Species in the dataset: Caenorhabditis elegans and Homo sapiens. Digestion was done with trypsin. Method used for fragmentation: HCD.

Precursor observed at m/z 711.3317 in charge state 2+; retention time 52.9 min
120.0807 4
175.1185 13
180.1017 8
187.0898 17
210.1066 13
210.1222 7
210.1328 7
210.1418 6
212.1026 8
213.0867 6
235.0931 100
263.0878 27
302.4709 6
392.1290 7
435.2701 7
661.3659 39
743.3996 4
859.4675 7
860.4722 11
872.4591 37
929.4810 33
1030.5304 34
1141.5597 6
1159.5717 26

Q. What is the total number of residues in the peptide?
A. It contains 12 residues.

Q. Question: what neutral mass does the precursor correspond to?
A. In daltons, 1420.649, from (m/z − 1.00728) × 2.

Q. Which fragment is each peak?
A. y1 +R = 175.1185 | y3 +FI = 435.2701 | y5 +PE = 661.3659 | y7 +PN = 872.4591 | y8 +G = 929.4810 | y9 +T = 1030.5304 | y10 +E = 1159.5717 | b2 +C[Methylthio]I = 263.0878 | b3 +E = 392.1290 | y10-H2O = 1141.5597 | a2 = 235.0931 | int. PN = 212.1026 | immonium F = 120.0807

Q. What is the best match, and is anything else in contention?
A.
- C[Methylthio]IETGPNPEFIR [99%]

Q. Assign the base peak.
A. The annotation at m/z 235.0931 is a2, which stands for the first 2 residues (CI), charge 1+, minus CO.